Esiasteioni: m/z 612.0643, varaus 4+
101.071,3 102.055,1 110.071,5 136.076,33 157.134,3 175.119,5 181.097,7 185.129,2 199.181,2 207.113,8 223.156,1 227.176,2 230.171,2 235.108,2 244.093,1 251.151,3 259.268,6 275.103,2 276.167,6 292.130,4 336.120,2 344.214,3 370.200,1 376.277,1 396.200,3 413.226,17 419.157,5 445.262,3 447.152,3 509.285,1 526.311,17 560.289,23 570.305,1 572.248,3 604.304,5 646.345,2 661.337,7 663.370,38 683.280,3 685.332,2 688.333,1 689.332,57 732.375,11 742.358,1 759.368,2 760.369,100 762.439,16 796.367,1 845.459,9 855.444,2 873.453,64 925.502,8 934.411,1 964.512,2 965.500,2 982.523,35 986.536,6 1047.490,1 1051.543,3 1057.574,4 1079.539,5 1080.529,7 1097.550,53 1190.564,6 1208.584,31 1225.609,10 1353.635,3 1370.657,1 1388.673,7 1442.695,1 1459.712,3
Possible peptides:
- (+229.16)-NTDEALLAYQN(+0.98)GYVHLHTR [99%]
PTMs: a TMT 6/10/11-plex tag on the N-terminus and deamidation on N11; Calculated monoisotopic mass: 2444.2287 Da; Precursor error: -0.3 ppm; Matched intensity: 92%; Bonds covered: 18 of 18; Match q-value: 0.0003; From protein: DNA-directed RNA polymerase subunit beta' (rpoC, P37871); Protein positions: 518-536; Organism: Bacillus subtilis; Neutral mass: 2444.228 Da; Order not shown by the fragments: none
Explained peaks: 175.119 (y1) | 276.167 (y2) | 413.226 (y3) | 526.311 (y4) | 663.370 (y5) | 762.439 (y6) | 925.502 (y7) | 982.523 (y8) | 1097.550 (y9) | 1225.609 (y10) | 1388.673 (y11) | 1459.712 (y12) | 344.214 (b1) | 445.262 (b2) | 560.289 (b3) | 689.332 (b4) | 760.369 (b5) | 873.453 (b6) | 986.536 (b7) | 1057.574 (b8) | 396.200 (y3-NH3) | 509.285 (y4-NH3) | 646.345 (y5-NH3) | 964.512 (y8-H2O) | 965.500 (y8-NH3) | 1079.539 (y9-H2O) | 1080.529 (y9-NH3) | 1208.584 (y10-NH3) | 604.304 (y10-H2O^2) | 1370.657 (y11-H2O) | 1442.695 (y12-NH3) | 742.358 (b5-H2O) | 855.444 (b6-H2O) | 661.337 (a4) | 732.375 (a5) | 845.459 (a6) | 157.134 (internal AL-CO) | 185.129 (internal AL) | 199.181 (internal LL-CO) | 207.113 (internal AY-CO) | 223.156 (internal HL-CO) | 227.176 (internal LL) | 235.108 (internal AY) | 244.093 (internal QN(+0.98)) | 251.151 (internal HL) | 292.130 (internal YQ) | 336.120 (internal N(+0.98)GY) | 101.071 (Q immonium) | 102.055 (E immonium) | 110.071 (H immonium) | 136.076 (Y immonium) | 230.171 (tag ion)

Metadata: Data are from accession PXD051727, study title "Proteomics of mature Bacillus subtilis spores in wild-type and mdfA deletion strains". Sample species: Bacillus subtilis PY79. Experimental condition: strain: PY79; material: mature spores; extract: high pH reversed-phase peptide fraction; fraction: 2. Peptides were generated by digestion with trypsin. Data acquired on Orbitrap Fusion.